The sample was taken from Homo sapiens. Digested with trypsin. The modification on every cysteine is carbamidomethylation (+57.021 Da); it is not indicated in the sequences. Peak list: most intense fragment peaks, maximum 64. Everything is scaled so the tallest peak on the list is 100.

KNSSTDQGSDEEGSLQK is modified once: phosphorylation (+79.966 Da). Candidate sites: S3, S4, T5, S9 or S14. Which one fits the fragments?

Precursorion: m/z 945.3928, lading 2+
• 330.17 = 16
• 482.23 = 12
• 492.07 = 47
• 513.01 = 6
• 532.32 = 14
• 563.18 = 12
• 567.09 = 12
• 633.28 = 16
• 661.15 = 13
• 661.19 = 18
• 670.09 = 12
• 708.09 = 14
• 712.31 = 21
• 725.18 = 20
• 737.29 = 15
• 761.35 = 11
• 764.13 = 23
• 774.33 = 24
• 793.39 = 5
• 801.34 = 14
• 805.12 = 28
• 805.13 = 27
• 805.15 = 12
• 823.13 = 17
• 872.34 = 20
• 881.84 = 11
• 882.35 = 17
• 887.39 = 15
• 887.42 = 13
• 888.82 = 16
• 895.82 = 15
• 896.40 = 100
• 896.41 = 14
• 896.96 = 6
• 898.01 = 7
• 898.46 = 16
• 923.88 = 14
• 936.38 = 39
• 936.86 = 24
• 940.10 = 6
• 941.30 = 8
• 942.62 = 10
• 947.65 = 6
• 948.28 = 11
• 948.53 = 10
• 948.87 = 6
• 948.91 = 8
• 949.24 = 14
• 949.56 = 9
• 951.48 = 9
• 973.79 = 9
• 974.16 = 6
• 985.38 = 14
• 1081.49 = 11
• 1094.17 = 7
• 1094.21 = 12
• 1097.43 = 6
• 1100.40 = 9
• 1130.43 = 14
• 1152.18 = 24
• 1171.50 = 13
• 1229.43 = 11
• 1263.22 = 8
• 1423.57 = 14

S9 is the site: KNSSTDQGS[Phospho]DEEGSLQK. b6 at 633.28 and b7 at 761.35 can be explained by S9 but not by T5. Fits S9, not S4: b6 at 633.28, y13²⁺ at 737.29 and b7 at 761.35. The modification must be on S9, not on S14, to fit y5 at 532.32, b10 at 1100.40 and b11 at 1229.43.

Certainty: 98%
Ions assigned:
330.17 b3
532.32 y5
633.28 b6
737.29 y13²⁺
761.35 b7
801.34 b8-NH3
872.34 b16²⁺
887.39 b9-H3PO4
887.42 y8-H2O
896.40 precursor-H3PO4²⁺
936.38 precursor-H2O²⁺
936.86 precursor-NH3²⁺
985.38 b9
1100.40 b10
1229.43 b11